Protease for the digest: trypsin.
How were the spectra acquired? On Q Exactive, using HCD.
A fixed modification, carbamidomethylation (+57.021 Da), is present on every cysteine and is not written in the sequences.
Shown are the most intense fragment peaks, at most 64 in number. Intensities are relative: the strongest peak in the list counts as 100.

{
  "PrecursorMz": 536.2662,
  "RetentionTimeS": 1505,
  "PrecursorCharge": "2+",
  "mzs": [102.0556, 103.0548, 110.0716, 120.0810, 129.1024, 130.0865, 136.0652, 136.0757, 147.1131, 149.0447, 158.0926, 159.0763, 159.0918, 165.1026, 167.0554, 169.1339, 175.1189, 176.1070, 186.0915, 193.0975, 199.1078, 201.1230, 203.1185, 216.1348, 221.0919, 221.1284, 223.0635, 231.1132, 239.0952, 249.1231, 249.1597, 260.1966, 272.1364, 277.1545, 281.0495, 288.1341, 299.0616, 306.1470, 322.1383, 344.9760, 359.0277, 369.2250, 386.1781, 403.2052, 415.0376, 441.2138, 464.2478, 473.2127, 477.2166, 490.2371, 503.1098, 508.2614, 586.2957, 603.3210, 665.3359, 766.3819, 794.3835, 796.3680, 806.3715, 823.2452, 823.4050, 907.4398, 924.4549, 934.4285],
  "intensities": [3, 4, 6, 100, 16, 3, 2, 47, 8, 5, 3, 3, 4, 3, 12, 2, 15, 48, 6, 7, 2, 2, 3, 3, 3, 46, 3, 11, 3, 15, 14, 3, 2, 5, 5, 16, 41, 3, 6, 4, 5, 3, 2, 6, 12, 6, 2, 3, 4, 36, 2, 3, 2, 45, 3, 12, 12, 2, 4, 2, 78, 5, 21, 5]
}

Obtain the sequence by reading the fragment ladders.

The precursor's neutral mass is 1070.518 Da, given m/z 536.2662 and charge 2+.

In the y series, reading runs from the C-terminus and begins at water plus a proton (19.018):
y1 175.1189: +156.1011 = R
y3 403.2052: +228.0863 = possibly M + P, or N + N
y4 490.2371: +87.0319 = S
y5 603.3210: +113.0839 = L/I
y6 766.3819: +163.0609 = Y
y7 823.4050: +57.0231 = G
y8 924.4549: +101.0499 = T
MH+ exceeds the last y ion by 147.07, corresponding to F

The b-ion series, read from the N-terminus, with a start of 1.007 (one proton):
b2 249.1231: +248.1158 = possibly F + T
b3 306.1470: +57.0239 = G

Result: FTGYLS[228.0863 Da]R, incomplete where a mass is shown. L = Leu or Ile.

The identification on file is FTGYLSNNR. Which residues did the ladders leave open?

228.0863 Da is NN, whose residues add up to 228.086.
The whole peptide comes to 1070.515 Da, against 1070.518 measured.

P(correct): 0.99
Matched peaks: 175.1189 y1 | 403.2052 y3 | 490.2371 y4 | 603.3210 y5 | 766.3819 y6 | 823.4050 y7 | 924.4549 y8 | 249.1231 b2 | 306.1470 b3 | 158.0926 y1-NH3 | 272.1364 y2-NH3 | 386.1781 y3-NH3 | 473.2127 y4-NH3 | 586.2957 y5-NH3 | 806.3715 y7-NH3 | 231.1132 b2-H2O | 288.1341 b3-H2O | 221.1284 a2 | 159.0763 internal TG | 193.0975 internal GY-CO | 201.1230 internal LS | 221.0919 internal GY | 249.1597 internal YL-CO | 277.1545 internal YL | 322.1383 internal TGY | 120.0810 imm. F | 136.0757 imm. Y